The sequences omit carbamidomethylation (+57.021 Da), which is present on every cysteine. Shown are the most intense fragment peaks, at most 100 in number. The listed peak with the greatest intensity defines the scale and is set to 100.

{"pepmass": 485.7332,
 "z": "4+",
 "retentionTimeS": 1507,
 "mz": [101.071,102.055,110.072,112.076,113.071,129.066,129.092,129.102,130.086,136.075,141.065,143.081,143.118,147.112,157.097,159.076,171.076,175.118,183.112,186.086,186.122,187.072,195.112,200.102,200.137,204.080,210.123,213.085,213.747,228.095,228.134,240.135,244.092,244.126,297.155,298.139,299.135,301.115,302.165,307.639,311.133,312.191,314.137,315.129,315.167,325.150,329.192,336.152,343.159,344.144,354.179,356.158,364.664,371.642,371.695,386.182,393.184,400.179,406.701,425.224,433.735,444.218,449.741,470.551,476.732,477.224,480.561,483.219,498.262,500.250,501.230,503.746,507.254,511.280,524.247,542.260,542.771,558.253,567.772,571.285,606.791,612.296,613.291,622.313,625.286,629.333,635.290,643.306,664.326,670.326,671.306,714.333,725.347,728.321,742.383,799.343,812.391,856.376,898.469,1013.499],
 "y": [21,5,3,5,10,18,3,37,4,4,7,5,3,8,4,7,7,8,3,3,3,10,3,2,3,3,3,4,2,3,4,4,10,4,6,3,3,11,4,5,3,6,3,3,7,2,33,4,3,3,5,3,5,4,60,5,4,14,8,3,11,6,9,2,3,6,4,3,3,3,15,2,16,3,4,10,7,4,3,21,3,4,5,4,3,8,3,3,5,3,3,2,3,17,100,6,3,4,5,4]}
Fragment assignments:
ion	m/z
GA-CO internal	101.071
immonium E	102.055
GA internal	129.066
GV-CO internal	129.102
P(+15.99)G-CO internal	143.081
GV internal	157.097
a2	159.076
P(+15.99)G internal	171.076
y1	175.118
GGA internal	186.086
KG internal	186.122
b2	187.072
AGA internal	200.102
P(+15.99)GG internal	228.095
GAD internal	244.092
KD internal	244.126
b3-H2O	297.155
b3-NH3	298.139
P(+15.99)GGA internal	299.135
GADG internal	301.115
b6++	307.639
AGAD internal	315.129
b3	315.167
y3	329.192
b7++	336.152
ADGV internal	343.159
b4-H2O	354.179
P(+15.99)GGAG internal	356.158
b8++	364.664
y7++	371.695
b9++	400.179
y4	444.218
y9++	449.741
y16+++	480.561
b5-H2O	483.219
b5	501.230
y10++	507.254
y11++	542.771
y12++	571.285
y13++	606.791
y6	629.333
a7	643.306
b7	671.306
y7-NH3	725.347
b8	728.321
y7	742.383
b9	799.343
b10	856.376
y9	898.469
y10	1013.499
Best hit: GEKGEP(+15.99)GGAGADGVP(+15.99)GKDGPR 0.90
PTMs: oxidation on P6 and oxidation on P15; Monoisotopic mass: 1938.9031 Da; Explained intensity: 73%; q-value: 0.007; Source protein: Collagen alpha-1(III) chain (Col3a1, P08121); Protein's organism: Mus musculus; Residues whose order the peaks leave open: G1-E2, G4-E5, G13-V14, G16-K17, G19-P20

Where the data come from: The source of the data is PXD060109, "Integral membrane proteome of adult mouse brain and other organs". This sample is of Mus musculus origin. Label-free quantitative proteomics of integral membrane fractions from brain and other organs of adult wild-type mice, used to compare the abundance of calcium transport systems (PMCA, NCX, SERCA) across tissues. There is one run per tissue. Recorded for this sample: genotype: wild type; material: bladder; extract: integral membrane fraction (carbonate-extracted); time: adult. Proteolysis: trypsin.